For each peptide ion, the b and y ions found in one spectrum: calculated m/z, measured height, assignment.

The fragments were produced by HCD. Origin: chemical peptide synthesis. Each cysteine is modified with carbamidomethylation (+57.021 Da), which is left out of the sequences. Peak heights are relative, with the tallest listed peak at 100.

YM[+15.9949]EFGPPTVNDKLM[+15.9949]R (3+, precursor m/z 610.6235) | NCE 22
(760.382; 100) y13++
(622.327; 44) y11++
(695.861; 35) y12++
(311.106; 31) b2+
(593.816; 24) y10++
(440.149; 14) b3+
(587.217; 8) b4+
(644.238; 5) b5+
(833.900; 4) y14++
(792.403; 3) y6+
(282.170; 1) y4++
(1089.572; 1) y9+
(545.290; 1) y9++
(175.119; 1) y1+
(396.705; 1) y6++

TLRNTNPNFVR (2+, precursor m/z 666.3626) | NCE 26
(175.119; 100) y1+
(632.352; 47) y5+
(1157.606; 45) b10+
(700.374; 34) b6+
(961.485; 31) y8+
(529.773; 29) b9++
(1058.538; 24) b9+
(911.469; 19) b8+
(456.238; 18) b8++
(847.442; 17) y7+
(746.394; 16) y6+
(559.297; 13) y9++
(485.283; 13) b4+
(371.240; 11) b3+

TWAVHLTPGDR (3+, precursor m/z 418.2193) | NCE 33
(398.209; 100) y7++
(444.220; 88) y4+
(545.268; 63) y5+
(658.352; 51) y6+
(483.262; 39) y9++
(175.119; 36) y1+
(288.134; 19) b2+
(795.411; 18) y7+
(576.301; 15) y10++
(447.743; 13) y8++
(222.614; 12) y4++
(347.167; 9) y3+
(595.299; 8) b5+
(298.153; 6) b5++
(359.171; 6) b3+
(708.383; 3) b6+
(894.479; 2) y8+
(458.240; 2) b4+
(354.695; 2) b6++
(273.138; 1) y5++
(965.516; 1) y9+
(482.256; 1) b9++